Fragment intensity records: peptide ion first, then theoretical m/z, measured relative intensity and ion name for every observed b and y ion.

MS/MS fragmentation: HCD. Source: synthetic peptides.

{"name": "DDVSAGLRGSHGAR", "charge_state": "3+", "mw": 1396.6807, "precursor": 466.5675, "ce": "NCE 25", "mz_values": [231.061,330.130,417.162,440.236,455.752,491.270,534.786,584.321,641.834], "intensity_values": [15,5,2,2,12,21,100,39,3], "assignment": ["b2","b3","b4","y4","y9²⁺","y10²⁺","y11²⁺","y12²⁺","y13²⁺"]}

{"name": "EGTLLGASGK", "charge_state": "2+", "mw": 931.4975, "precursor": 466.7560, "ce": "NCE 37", "mz_values": [147.113,187.071,204.134,288.119,291.166,362.203,419.225,532.309,645.393,746.441,803.462], "intensity_values": [15,7,31,9,54,16,100,62,12,3,3], "assignment": ["y1","b2","y2","b3","y3","y4","y5","y6","y7","y8","y9"]}

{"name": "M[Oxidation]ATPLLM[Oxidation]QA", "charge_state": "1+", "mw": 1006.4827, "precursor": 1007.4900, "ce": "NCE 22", "mz_values": [218.114,219.080,320.127,365.149,478.233,530.264,643.348,688.370,789.417,790.384,918.442], "intensity_values": [1,2,3,9,9,10,24,100,18,21,17], "assignment": ["y2","b2","b3","y3","y4","b5","b6","y6","y7","b7","b8"]}

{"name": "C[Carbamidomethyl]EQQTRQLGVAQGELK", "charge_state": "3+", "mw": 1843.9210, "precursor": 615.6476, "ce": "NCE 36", "mz_values": [147.113,260.197,290.081,402.177,418.139,446.261,466.206,551.259,574.320,599.849,645.357,650.373,714.402,744.425,778.431,801.446,803.346,842.952,914.531,931.405,1101.511], "intensity_values": [90,98,90,22,30,70,24,17,29,19,100,41,45,21,68,84,18,19,16,18,26], "assignment": ["y1","y2","b2","b6²⁺","b3","y4","b7²⁺","b9²⁺","y5","y11²⁺","y6","y12²⁺","y13²⁺","y7","y14²⁺","y8","b6","y15²⁺","y9","b7","b9"]}

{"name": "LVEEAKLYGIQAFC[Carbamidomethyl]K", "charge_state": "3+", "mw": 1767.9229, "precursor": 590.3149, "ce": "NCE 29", "mz_values": [147.113,213.160,307.143,342.202,454.212,471.245,525.249,542.282,614.331,649.850,653.308,670.377,714.371,766.392,778.893,783.461,823.413,828.427,986.476,1003.546,1099.560,1116.630,1227.655,1298.693], "intensity_values": [7,33,19,4,11,1,18,1,13,20,20,4,14,4,100,4,29,29,35,9,22,1,3,1], "assignment": ["y1","b2","y2","b3","y3","b4","y4","b5","y10²⁺","y11²⁺","y5","b6","y12²⁺","y6","y13²⁺","b7","y7","y14²⁺","y8","b9","y9","b10","y10","y11"]}

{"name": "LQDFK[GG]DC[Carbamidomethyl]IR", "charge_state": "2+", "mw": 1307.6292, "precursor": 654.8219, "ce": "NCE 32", "mz_values": [175.119,242.150,288.203,357.177,403.203,448.234,476.737,504.245,534.251,563.261,805.398,952.467,1067.494,1195.552], "intensity_values": [15,20,4,13,2,21,6,1,2,31,26,36,100,5], "assignment": ["y1","b2","y2","b3","y5²⁺","y3","y6²⁺","b4","y7²⁺","y4","y5","y6","y7","y8"]}

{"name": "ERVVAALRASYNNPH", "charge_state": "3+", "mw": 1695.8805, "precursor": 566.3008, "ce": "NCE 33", "mz_values": [156.077,253.130,286.151,448.277,484.288,527.312,607.307,608.844,626.362,656.841,665.865,706.376,722.886,771.413], "intensity_values": [19,34,3,4,1,6,3,10,4,3,42,3,100,3], "assignment": ["y1","y2","b2","b8²⁺","b4","b10²⁺","y11²⁺","b11²⁺","b6","y12²⁺","b12²⁺","y13²⁺","b13²⁺","b14²⁺"]}

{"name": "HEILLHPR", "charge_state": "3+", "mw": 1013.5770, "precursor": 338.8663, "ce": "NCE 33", "mz_values": [175.119,205.119,267.109,272.172,380.193,409.231,493.277,522.315,635.399], "intensity_values": [57,5,60,100,54,26,31,19,14], "assignment": ["y1","y3²⁺","b2","y2","b3","y3","b4","y4","y5"]}

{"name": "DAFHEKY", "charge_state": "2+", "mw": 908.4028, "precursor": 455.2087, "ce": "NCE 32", "mz_values": [182.081,187.071,288.642,310.176,334.140,362.177,397.695,439.219,471.199,576.278,600.241,723.346,728.336,794.383], "intensity_values": [93,51,51,49,3,68,32,39,90,100,46,50,17,8], "assignment": ["y1","b2","y4²⁺","y2","b3","y5²⁺","y6²⁺","y3","b4","y4","b5","y5","b6","y6"]}